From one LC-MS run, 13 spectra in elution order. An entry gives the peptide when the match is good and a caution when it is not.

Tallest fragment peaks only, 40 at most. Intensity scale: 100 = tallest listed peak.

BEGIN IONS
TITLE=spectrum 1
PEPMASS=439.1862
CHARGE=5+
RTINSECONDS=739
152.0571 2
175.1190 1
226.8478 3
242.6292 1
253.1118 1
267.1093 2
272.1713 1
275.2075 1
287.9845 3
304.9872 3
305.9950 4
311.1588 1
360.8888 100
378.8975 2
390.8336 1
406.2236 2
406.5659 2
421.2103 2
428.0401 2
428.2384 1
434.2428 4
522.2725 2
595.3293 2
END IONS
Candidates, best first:
1. HEEHTPDNHEETDHHEAK (low, 60%)
Ion assignments: y(4)^2+ at 242.6292 | y(5)^2+ at 311.1588 | b(2) at 267.1093

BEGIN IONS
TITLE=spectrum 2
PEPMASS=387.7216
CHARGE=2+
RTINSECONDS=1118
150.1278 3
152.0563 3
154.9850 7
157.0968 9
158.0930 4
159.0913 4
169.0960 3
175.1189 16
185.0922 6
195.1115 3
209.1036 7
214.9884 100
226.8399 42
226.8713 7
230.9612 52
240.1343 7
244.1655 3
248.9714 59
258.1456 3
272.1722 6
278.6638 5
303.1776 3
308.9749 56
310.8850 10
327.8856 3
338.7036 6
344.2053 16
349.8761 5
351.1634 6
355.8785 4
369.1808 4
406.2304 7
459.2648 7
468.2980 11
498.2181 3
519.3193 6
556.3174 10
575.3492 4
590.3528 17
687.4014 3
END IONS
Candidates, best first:
1. SPAISATK (high, 90%)
Bond coverage: 4 of 7
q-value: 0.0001
Source protein: 3-oxoacyl-[acyl-carrier-protein] synthase 1 (fabB, P0A953)
Residues: 321-328
Ion assignments: y(4) at 406.2304 | y(5) at 519.3193 | y(6) at 590.3528 | y(7) at 687.4014 | y(7)^2+ at 344.2053 | b(2) at 185.0922 | a(2) at 157.0968

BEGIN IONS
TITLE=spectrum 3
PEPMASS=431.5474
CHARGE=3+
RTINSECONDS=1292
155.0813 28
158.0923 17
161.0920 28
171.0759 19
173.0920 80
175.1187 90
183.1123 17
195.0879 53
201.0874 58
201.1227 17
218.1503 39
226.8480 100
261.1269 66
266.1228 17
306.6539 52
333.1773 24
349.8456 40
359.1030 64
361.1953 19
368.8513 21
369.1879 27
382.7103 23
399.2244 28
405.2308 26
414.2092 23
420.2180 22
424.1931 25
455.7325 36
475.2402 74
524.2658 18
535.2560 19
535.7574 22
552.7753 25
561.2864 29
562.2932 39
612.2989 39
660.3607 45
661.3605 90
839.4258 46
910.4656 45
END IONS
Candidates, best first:
1. STGHAGGIHNWR (very high, 99%)
Bond coverage: 8 of 11
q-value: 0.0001
Source protein: Metalloprotease PmbA (pmbA, P0AFK1)
Residues: 341-352
Ion assignments: y(1) at 175.1187 | y(2) at 361.1953 | y(3) at 475.2402 | y(4) at 612.2989 | y(4)^2+ at 306.6539 | y(7) at 839.4258 | y(7)^2+ at 420.2180 | y(8) at 910.4656 | y(8)^2+ at 455.7325 | y(9)^2+ at 524.2658 | y(9)^3+ at 349.8456 | y(10)^2+ at 552.7753 | y(10)^3+ at 368.8513 | y(1)-NH3 at 158.0923 | b(2)-H2O at 171.0759 | a(2) at 161.0920 | internal GHA at 266.1228 | y(10)^3+ isotope at 369.1879

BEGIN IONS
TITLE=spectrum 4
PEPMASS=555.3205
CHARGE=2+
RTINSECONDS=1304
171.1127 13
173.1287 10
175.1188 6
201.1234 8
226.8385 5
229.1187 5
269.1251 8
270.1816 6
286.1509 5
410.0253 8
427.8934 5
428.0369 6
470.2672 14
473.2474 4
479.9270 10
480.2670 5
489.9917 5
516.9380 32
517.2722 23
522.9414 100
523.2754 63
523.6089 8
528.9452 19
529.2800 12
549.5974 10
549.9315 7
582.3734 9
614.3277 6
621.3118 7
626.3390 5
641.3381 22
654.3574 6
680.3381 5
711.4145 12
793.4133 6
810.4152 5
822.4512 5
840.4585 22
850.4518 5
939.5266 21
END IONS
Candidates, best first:
1. GIVEEGHKIK (very high, 99%)
Bond coverage: 4 of 9
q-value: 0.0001
Source protein: Aerobic respiration control sensor protein ArcB (arcB, P58363)
Residues: 711-720
Ion assignments: y(5) at 582.3734 | y(6) at 711.4145 | y(7) at 840.4585 | y(8) at 939.5266 | y(8)^2+ at 470.2672 | b(2) at 171.1127 | b(3) at 270.1816 | y(7)-H2O at 822.4512

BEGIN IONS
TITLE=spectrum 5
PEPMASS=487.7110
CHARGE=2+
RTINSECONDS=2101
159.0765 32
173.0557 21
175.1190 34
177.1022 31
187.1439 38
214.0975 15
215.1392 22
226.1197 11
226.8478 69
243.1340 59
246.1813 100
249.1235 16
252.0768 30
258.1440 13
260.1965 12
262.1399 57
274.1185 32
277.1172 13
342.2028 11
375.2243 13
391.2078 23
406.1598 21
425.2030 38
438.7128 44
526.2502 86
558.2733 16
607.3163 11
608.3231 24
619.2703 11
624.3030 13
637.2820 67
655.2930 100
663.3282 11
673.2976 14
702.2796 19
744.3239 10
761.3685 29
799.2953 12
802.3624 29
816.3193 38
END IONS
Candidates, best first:
1. DGFETYDK (very high, 99%)
Bond coverage: 5 of 7
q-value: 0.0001
Source protein: Iron uptake system component EfeO (efeO, Q8XAS6)
Residues: 338-345
Ion assignments: y(2) at 262.1399 | y(3) at 425.2030 | y(4) at 526.2502 | y(5) at 655.2930 | y(6) at 802.3624 | b(2) at 173.0557 | y(5)-H2O at 637.2820

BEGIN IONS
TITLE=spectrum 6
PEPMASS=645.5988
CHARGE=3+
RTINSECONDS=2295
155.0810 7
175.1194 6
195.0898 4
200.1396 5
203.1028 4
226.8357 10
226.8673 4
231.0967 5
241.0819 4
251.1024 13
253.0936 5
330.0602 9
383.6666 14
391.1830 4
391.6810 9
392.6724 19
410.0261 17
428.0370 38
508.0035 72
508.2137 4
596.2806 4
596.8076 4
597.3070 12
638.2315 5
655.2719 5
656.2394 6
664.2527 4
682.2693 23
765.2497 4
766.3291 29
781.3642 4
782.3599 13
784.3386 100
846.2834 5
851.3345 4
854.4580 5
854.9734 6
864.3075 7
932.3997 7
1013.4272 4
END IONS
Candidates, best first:
1. HYFSSNDADDGDTTYAR (low, 60%)
Ion assignments: y(1) at 175.1194 | y(9) at 1013.4272 | b(7) at 851.3345 | y(7)-NH3 at 766.3291 | y(7)-NH3^2+ at 383.6666

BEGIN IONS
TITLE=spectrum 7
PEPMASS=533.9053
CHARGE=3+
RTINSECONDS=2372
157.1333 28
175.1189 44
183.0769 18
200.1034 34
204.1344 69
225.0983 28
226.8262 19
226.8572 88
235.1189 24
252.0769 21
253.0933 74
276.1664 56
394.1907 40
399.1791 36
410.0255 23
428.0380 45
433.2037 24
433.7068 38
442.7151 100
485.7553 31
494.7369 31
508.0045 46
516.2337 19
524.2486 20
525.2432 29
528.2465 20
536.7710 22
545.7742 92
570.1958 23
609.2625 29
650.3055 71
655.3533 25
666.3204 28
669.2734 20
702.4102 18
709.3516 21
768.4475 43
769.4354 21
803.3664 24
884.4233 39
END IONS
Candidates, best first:
1. DHTSDQLHAEFDGK (high, 90%)
Bond coverage: 4 of 13
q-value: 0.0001
Source protein: Lysine--tRNA ligase (lysS, Q8XD57)
Residues: 43-56
Ion assignments: y(2) at 204.1344 | y(6) at 666.3204 | y(7) at 803.3664 | b(2) at 253.0933 | b(7)^2+ at 399.1791 | a(2) at 225.0983

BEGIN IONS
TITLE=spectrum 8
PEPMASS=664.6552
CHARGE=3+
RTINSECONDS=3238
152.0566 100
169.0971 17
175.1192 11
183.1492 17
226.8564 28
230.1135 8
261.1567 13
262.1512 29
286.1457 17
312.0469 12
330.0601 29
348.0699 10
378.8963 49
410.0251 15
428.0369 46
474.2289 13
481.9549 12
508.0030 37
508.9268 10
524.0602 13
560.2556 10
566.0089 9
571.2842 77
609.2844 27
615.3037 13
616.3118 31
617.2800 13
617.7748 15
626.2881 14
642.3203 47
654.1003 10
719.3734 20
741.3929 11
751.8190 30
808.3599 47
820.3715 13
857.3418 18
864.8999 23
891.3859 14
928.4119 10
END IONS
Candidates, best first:
1. QGDDLHIETQNVAPPDSR (high, 90%)
Bond coverage: 6 of 17
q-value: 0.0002
Source protein: Zinc chaperone YeiR (yeiR, P33030)
Residues: 284-301
Ion assignments: y(1) at 175.1192 | y(2) at 262.1512 | y(4) at 474.2289 | y(5) at 571.2842 | y(5)^2+ at 286.1457 | y(6) at 642.3203 | y(7) at 741.3929 | b(11)^2+ at 626.2881 | b(8)-NH3 at 891.3859 | b(10)-H2O^2+ at 560.2556 | b(11)-H2O^2+ at 617.2800 | b(11)-NH3^2+ at 617.7748

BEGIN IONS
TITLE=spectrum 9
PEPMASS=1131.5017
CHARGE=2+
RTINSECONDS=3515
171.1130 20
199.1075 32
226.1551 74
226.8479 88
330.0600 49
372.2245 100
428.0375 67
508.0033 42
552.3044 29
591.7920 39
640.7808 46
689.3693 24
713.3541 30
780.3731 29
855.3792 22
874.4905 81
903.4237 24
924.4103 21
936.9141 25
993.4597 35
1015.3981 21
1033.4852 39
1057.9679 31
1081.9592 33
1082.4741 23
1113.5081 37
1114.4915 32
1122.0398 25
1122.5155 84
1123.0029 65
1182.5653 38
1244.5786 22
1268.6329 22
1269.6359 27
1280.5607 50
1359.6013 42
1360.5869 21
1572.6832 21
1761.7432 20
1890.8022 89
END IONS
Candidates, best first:
1. RIPSSGDLSESDDWSEEPKQ (high, 90%)
Bond coverage: 5 of 19
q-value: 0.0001
Source protein: DNA gyrase inhibitor YacG (yacG, P0A8H9)
Residues: 46-65
Ion assignments: y(3) at 372.2245 | y(7) at 903.4237 | b(7) at 713.3541 | b(12) at 1244.5786 | b(13) at 1359.6013 | b(16) at 1761.7432 | b(17) at 1890.8022 | precursor-H2O^2+ at 1122.5155 | precursor-NH3^2+ at 1123.0029

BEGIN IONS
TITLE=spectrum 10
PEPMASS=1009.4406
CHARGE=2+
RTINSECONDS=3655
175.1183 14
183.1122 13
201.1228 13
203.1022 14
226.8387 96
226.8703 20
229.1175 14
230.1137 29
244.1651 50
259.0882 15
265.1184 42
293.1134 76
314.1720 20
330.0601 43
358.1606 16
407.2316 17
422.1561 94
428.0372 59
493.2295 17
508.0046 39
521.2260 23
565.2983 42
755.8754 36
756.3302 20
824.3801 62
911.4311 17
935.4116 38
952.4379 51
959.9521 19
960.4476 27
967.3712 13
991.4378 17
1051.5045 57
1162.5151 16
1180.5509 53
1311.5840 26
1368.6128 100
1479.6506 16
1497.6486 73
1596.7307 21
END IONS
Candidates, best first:
1. YEEVEGMEVQGSDGTYPK (very high, 99%)
Bond coverage: 12 of 17
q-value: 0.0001
Ion assignments: y(2) at 244.1651 | y(3) at 407.2316 | y(5) at 565.2983 | y(8) at 824.3801 | y(9) at 952.4379 | y(10) at 1051.5045 | y(11) at 1180.5509 | y(12) at 1311.5840 | y(13) at 1368.6128 | y(14) at 1497.6486 | y(15) at 1596.7307 | b(2) at 293.1134 | b(3) at 422.1561 | b(4) at 521.2260 | b(8) at 967.3712 | y(9)-NH3 at 935.4116 | y(14)-H2O at 1479.6506 | a(2) at 265.1184 | a(4) at 493.2295 | internal EV-CO at 201.1228 | internal EV at 229.1175 | internal EEV at 358.1606

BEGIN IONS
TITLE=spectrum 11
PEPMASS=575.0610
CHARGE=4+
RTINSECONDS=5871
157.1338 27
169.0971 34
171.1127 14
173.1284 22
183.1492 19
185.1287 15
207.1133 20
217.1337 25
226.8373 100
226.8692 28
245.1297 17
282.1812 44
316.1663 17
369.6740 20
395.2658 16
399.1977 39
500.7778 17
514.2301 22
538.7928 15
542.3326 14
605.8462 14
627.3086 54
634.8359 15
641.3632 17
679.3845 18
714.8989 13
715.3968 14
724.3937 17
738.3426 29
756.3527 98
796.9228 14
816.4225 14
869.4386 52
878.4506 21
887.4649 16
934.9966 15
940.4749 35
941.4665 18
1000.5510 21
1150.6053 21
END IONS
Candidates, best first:
1. FPAIIYGGKEAPLAIELDHDK (very high, 99%)
Bond coverage: 13 of 20
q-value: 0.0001
Source protein: Large ribosomal subunit protein bL25 (rplY, Q8XE69)
Residues: 26-46
Ion assignments: y(3) at 399.1977 | y(4) at 514.2301 | y(5) at 627.3086 | y(6) at 756.3527 | y(7) at 869.4386 | y(8) at 940.4749 | y(10) at 1150.6053 | y(15)^2+ at 796.9228 | y(16)^2+ at 878.4506 | y(17)^2+ at 934.9966 | b(2) at 245.1297 | b(3) at 316.1663 | b(5) at 542.3326 | b(10)^2+ at 538.7928 | b(13)^2+ at 679.3845 | b(14)^2+ at 714.8989 | y(6)-H2O at 738.3426 | y(6)-H2O^2+ at 369.6740 | a(2) at 217.1337 | internal AI-CO at 157.1338 | internal PA at 169.0971 | internal AI at 185.1287 | internal PAI at 282.1812 | internal PAII at 395.2658 | b(14)^2+ isotope at 715.3968

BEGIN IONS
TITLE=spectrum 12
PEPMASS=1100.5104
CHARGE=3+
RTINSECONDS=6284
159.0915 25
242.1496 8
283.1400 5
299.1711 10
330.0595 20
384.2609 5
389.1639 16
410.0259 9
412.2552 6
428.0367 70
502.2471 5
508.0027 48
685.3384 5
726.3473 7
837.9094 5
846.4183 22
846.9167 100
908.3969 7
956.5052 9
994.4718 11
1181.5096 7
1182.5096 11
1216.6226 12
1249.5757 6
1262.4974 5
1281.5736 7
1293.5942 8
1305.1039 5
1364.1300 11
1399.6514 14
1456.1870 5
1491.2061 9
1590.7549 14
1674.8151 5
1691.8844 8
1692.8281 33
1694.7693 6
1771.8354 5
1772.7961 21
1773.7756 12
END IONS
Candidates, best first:
1. MAWLATQENGEQVEHEETPYPLVDDLER (low, 60%)
Ion assignments: y(8) at 956.5052 | y(10) at 1216.6226 | y(21)^2+ at 1249.5757 | y(23)^2+ at 1364.1300 | y(24)^2+ at 1399.6514 | y(25)^2+ at 1456.1870 | b(3) at 389.1639 | b(4) at 502.2471 | y(22)-NH3^2+ at 1305.1039 | imm W at 159.0915

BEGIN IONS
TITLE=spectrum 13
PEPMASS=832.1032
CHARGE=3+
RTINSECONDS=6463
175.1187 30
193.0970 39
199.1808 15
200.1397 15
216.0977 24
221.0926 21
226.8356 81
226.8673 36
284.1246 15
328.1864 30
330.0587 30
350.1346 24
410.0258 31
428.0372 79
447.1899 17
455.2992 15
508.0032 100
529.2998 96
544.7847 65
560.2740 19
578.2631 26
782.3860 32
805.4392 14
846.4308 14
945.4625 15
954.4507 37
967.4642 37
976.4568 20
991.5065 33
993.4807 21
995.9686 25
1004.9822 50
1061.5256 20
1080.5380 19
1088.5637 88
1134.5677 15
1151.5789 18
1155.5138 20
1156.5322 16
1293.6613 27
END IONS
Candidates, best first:
1. GYEFINDIKGGVIPGEYIPAVDK (high, 90%)
Bond coverage: 8 of 22
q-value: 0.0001
Source protein: Elongation factor G (fusA, P0A6N0)
Residues: 533-555
Ion assignments: y(5) at 529.2998 | y(7) at 805.4392 | y(9) at 991.5065 | y(10) at 1088.5637 | y(10)^2+ at 544.7847 | b(2) at 221.0926 | b(3) at 350.1346 | b(9) at 1080.5380 | b(12) at 1293.6613 | b(10)-H2O^2+ at 560.2740 | a(2) at 193.0970 | internal PGE at 284.1246 | internal PGEY at 447.1899

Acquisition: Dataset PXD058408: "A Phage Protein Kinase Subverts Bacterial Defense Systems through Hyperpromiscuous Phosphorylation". Sample from Escherichia coli. The study asks how the T7 phage kinase (T7K, gene 0.7) counteracts bacterial defences, using phosphoproteomics of E. coli infected with wild-type T7 and kinase mutants, other phages, or carrying defence systems. The design includes uninfected controls, kinase knockout and catalytic-dead T7 mutants, time courses, and three biological replicates per infection state. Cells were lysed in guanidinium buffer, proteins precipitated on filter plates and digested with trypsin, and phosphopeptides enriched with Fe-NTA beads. Sample details: material: cells. Digestion: trypsin. Fragmentation type: HCD.